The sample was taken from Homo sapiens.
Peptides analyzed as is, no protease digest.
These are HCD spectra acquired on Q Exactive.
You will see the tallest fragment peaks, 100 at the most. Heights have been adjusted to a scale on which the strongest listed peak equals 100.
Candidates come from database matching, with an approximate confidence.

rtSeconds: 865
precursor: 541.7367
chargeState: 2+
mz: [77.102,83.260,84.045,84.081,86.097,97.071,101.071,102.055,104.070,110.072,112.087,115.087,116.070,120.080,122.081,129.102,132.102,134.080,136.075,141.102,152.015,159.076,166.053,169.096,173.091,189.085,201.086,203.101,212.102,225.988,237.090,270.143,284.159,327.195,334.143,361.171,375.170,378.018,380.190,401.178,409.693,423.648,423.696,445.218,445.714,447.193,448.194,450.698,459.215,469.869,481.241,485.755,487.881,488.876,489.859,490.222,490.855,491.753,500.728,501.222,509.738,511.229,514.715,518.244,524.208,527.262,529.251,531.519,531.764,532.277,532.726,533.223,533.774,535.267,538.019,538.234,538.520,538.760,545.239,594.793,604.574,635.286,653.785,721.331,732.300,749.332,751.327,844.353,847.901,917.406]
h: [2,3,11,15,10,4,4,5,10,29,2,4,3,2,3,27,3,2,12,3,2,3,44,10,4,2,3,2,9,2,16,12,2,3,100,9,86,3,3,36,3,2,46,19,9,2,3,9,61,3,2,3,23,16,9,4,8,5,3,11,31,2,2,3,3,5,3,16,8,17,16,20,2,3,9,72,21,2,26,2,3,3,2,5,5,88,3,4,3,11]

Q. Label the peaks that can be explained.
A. y1 +M(ox) 166.053 | y2 +A 237.090 | y3 +P 334.143 | y5 +PN 545.239 | b3 +RED 401.178 | b4 +H 538.234 | b5 +P 635.286 | b6 +N 749.332 | b6++ 375.170 | b7++ +P 423.696 | b8++ +A 459.215 | y2-CH4SO 173.091 | y3-CH4SO 270.143 | y5-CH4SO 481.241 | b6-NH3 732.300 | b8-NH3++ 450.698 | prec-CH4SO++ 509.738 | prec-NH3++ 533.223 | int(PA-CO) 141.102 | int(PA) 169.096 | int(PN) 212.102 | int(PNPA) 380.190 | immonium E-H2O 84.045 | immonium E 102.055 | immonium H 110.072 | immonium R-NH3 112.087

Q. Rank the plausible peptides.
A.
* REDHPNPAM(ox) (0.99)

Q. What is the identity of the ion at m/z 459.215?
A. It is b8++ at m/z 459.215: the first 8 residues (REDHPNPA), charge 2+.

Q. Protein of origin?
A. 5-phosphohydroxy-L-lysine phospho-lyase (PHYKPL, Q8IUZ5), residues 179 to 187.